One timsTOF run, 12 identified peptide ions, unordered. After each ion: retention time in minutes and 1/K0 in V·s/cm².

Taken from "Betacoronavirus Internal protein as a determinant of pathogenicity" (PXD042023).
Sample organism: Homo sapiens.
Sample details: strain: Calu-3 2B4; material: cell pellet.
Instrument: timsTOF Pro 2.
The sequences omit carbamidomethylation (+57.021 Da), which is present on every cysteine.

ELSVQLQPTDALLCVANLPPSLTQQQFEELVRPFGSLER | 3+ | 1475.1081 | 56.8 min | 1.275
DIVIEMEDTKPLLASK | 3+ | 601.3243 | 41.5 min | 0.856
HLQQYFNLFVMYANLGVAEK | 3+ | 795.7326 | 52.7 min | 1.034
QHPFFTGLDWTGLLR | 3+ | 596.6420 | 50.5 min | 0.823
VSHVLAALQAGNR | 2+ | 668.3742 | 22.8 min | 0.928
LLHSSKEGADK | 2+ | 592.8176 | 38.4 min | 0.922
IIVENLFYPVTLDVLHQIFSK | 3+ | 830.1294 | 58.5 min | 1.058
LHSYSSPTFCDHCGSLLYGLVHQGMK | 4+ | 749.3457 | 39.3 min | 1.017
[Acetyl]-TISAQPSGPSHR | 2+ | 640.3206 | 24.8 min | 0.919
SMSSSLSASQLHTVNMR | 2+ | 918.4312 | 28.2 min | 1.206
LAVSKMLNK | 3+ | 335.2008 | 12.1 min | 0.683
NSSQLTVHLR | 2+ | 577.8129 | 18.5 min | 0.894